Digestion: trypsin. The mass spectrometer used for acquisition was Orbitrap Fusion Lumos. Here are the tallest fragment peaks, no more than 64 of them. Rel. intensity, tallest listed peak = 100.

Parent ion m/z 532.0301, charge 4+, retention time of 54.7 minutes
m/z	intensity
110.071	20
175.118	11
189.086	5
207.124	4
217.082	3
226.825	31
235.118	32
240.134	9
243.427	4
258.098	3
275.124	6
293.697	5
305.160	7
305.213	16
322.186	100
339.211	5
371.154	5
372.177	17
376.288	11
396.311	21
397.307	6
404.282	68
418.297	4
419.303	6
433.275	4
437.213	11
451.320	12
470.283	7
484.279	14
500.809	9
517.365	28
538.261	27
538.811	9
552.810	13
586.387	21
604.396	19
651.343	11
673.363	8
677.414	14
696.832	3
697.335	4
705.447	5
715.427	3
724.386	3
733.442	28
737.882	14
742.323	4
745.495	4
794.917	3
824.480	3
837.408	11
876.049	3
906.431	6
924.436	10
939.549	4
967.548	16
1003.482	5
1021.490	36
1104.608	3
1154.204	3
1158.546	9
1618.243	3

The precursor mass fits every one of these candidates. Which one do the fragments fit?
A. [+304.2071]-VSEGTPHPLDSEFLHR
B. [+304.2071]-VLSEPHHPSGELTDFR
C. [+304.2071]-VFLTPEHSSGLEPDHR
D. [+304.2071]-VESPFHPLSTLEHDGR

Answer: B ([+304.2071]-VLSEPHHPSGELTDFR). In terms of matched b and y ions, the counts are 2 for A, 20 for B, 2 for C and 2 for D.

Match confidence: 99%
Peak labels: 175.118 is y1; 322.186 is y2; 437.213 is y3; 538.261 is y4; 651.343 is y5; 837.408 is y7; 924.436 is y8; 1021.490 is y9; 1158.546 is y10; 696.832 is y12^2+; 404.282 is b1; 517.365 is b2; 604.396 is b3; 733.442 is b4; 967.548 is b6; 484.279 is b6^2+; 1104.608 is b7; 552.810 is b7^2+; 673.363 is b10^2+; 737.882 is b11^2+; 305.160 is y2-NH3; 906.431 is y8-H2O; 1003.482 is y9-H2O; 586.387 is b3-H2O; 715.427 is b4-H2O; 376.288 is a1; 705.447 is a4; 939.549 is a6; 189.086 is int. SE-CO; 207.124 is int. PH-CO; 217.082 is int. SE; 235.118 is int. PH; 275.124 is int. HH; 371.154 is int. PSGE; 372.177 is int. PHH; 110.071 is imm. H; 305.213 is cleaved tag; 697.335 is y12^2+ iso1